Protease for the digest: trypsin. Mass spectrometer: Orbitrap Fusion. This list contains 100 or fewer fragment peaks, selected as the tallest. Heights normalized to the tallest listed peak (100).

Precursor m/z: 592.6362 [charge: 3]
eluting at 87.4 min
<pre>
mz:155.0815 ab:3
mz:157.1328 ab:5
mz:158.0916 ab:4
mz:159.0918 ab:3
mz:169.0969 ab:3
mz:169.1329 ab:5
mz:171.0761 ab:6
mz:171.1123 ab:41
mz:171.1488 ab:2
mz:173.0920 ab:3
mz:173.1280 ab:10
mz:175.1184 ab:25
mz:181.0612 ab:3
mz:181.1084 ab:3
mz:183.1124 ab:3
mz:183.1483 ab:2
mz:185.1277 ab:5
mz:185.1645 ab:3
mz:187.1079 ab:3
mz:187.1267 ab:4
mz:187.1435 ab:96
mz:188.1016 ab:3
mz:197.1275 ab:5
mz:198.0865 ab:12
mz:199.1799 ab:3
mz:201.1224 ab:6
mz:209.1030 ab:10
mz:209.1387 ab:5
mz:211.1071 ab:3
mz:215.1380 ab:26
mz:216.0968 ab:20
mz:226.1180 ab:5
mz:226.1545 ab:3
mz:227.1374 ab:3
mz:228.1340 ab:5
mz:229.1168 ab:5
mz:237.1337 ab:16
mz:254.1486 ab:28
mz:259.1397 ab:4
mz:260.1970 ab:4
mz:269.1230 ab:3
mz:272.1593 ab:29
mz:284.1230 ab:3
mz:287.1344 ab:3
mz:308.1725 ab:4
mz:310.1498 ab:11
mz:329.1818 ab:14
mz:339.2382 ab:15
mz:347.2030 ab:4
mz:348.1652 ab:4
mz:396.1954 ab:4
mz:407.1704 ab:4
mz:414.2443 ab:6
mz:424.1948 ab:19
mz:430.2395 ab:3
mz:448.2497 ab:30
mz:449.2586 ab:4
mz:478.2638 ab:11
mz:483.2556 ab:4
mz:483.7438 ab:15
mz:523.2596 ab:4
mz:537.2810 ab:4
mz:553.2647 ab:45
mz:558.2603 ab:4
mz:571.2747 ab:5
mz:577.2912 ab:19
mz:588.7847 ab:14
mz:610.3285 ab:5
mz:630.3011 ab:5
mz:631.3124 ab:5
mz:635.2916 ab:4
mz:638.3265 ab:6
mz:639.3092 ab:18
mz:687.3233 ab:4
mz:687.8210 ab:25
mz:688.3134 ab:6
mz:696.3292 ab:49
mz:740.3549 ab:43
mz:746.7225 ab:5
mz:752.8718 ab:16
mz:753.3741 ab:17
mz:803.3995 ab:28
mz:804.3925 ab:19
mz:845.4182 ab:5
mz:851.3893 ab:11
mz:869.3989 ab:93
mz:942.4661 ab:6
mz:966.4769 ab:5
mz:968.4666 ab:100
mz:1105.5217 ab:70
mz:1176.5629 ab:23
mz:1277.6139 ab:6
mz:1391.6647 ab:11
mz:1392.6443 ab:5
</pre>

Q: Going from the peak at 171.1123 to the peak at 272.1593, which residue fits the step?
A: The spacing comes out at 101.0470. That corresponds to threonine (T), residue mass 101.0477.

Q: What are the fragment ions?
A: internal-TA-H2O at 155.0815, y1-NH3 at 158.0916, b2 at 171.1123, internal-TA at 173.0920, y1 at 175.1184, internal-AH-CO at 181.1084, internal-IT-CO at 187.1435, internal-NT-CO at 188.1016, internal-IT-H2O at 197.1275, internal-NT-H2O at 198.0865, internal-VE-CO at 201.1224, internal-AH at 209.1030, internal-HV-CO at 209.1387, internal-VE-H2O at 211.1071, internal-IT at 215.1380, internal-NT at 216.0968, internal-IN at 228.1340, internal-VE at 229.1168, internal-HV at 237.1337, b3-H2O at 254.1486, y2-NH3 at 259.1397, internal-NTA-H2O at 269.1230, b3 at 272.1593, internal-NTA at 287.1344, internal-AHV at 308.1725, internal-TAH at 310.1498, internal-TIN at 329.1818, y3 at 347.2030, internal-NTAH at 424.1948, y4-H2O at 430.2395, y4 at 448.2497, y9^2+ at 553.2647, y5 at 577.2912, y10^2+ at 588.7847, y11-H2O^2+ at 630.3011, y11^2+ at 639.3092, y12-H2O^2+ at 687.3233, y12-NH3^2+ at 687.8210, y12^2+ at 696.3292, y6 at 740.3549, y13^2+ at 752.8718, y13^2+ M+1 at 753.3741, y14^2+ at 803.3995, y7-H2O at 851.3893, y7 at 869.3989, y8 at 968.4666, y9 at 1105.5217, y10 at 1176.5629, y11 at 1277.6139, y12 at 1391.6647

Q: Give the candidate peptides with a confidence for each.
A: GITINTAHVEYETATR
Reliability: 0.99